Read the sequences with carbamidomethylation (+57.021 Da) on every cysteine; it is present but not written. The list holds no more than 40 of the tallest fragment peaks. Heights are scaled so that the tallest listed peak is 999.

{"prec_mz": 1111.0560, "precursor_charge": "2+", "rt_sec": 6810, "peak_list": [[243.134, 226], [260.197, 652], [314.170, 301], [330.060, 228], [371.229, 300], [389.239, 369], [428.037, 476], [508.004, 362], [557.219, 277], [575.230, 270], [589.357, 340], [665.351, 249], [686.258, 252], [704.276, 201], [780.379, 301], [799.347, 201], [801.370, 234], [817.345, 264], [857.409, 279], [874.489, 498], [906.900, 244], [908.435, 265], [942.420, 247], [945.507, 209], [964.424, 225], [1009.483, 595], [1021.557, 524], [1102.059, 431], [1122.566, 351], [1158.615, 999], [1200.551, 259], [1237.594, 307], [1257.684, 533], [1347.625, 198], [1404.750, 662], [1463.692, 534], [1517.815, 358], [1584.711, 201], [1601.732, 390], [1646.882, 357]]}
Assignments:
* 260.197 = y2 +LK
* 389.239 = y3 +E
* 589.357 = y5 +TV
* 874.489 = y8 +GID
* 1021.557 = y9 +F
* 1158.615 = y10 +H
* 1257.684 = y11 +V
* 1404.750 = y12 +F
* 1646.882 = y14 +EL
* 945.507 = y17^2 +SGV
* 575.230 = b6
* 704.276 = b7 +E
* 964.424 = b9 +LF
* 1200.551 = b11 +VH
* 1347.625 = b12 +F
* 371.229 = y3-18
* 557.219 = b6-18
* 686.258 = b7-18
* 799.347 = b8-18
* 1102.059 = prec-18^2
* 243.134 = int EL
Candidate peptides:
* ESDSGVELFVHFGIDTVELK (confidence 0.99)
Modified residues: none
Theoretical neutral mass: 2220.0950 Da
Intensity explained: 56%
Bonds covered: 11 of 19
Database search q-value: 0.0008
Source protein: PTS system glucose-specific EIIA component (crr, P69783)
Organism: Escherichia coli
Measured neutral mass: 2220.097 Da
Specificity: one end was not made by the enzyme
Order taken from the database: E1-D3, S4-V6, G13-D15, T16-V17, L19-K20

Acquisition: The sample under study is from Escherichia coli. The study asks how the T7 phage kinase (T7K, gene 0.7) counteracts bacterial defences, using phosphoproteomics of E. coli infected with wild-type T7 and kinase mutants, other phages, or carrying defence systems. The design includes uninfected controls, kinase knockout and catalytic-dead T7 mutants, time courses, and three biological replicates per infection state. Sample details: material: cells. Protease for the digest: trypsin. Fragmentation by HCD.